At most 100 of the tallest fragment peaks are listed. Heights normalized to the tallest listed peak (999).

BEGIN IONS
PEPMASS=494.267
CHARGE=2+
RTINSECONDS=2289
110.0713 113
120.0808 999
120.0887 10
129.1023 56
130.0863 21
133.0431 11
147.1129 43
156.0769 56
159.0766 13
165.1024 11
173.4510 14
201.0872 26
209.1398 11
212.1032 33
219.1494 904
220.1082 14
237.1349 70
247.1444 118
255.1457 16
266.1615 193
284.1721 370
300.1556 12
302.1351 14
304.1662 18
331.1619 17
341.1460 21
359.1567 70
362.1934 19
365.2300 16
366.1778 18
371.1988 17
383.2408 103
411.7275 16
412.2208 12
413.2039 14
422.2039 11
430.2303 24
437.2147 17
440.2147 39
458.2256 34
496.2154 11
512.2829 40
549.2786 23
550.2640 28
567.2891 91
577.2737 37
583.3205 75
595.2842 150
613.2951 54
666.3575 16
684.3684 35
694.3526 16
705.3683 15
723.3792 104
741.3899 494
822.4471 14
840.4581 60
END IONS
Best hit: FVGTAEVHK - 99%
Mods: none; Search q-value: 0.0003; Neutral mass: 986.519 Da; Residues whose order the peaks leave open: none
Peak labels: 147.1129: y1, 284.1721: y2, 383.2408: y3, 512.2829: y4, 583.3205: y5, 684.3684: y6, 741.3899: y7, 371.1988: y7²⁺, 840.4581: y8, 247.1444: b2, 304.1662: b3, 129.1023: y1-H2O, 130.0863: y1-NH3, 266.1615: y2-H2O, 365.2300: y3-H2O, 666.3575: y6-H2O, 723.3792: y7-H2O, 362.1934: y7-H2O²⁺, 822.4471: y8-H2O, 411.7275: y8-H2O²⁺, 412.2208: y8-NH3²⁺, 219.1494: a2, 159.0766: int GT, 201.0872: int AE, 209.1398: int VH-CO, 237.1349: int VH, 300.1556: int AEV, 302.1351: int TAE, 359.1567: int GTAE, 366.1778: int EVH, 437.2147: int AEVH, 110.0713: imm. H, 120.0808: imm. F

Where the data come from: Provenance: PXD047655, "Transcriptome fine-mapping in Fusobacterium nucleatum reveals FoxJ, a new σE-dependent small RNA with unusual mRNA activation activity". The sample was prepared from Fusobacterium nucleatum subsp. nucleatum ATCC 23726. Sample details: strain: ATCC 23726; material: cells; genome: NZ_CP028109.1. Digestion of the proteins employed trypsin. Fragmentation: HCD; instrument: Orbitrap Fusion.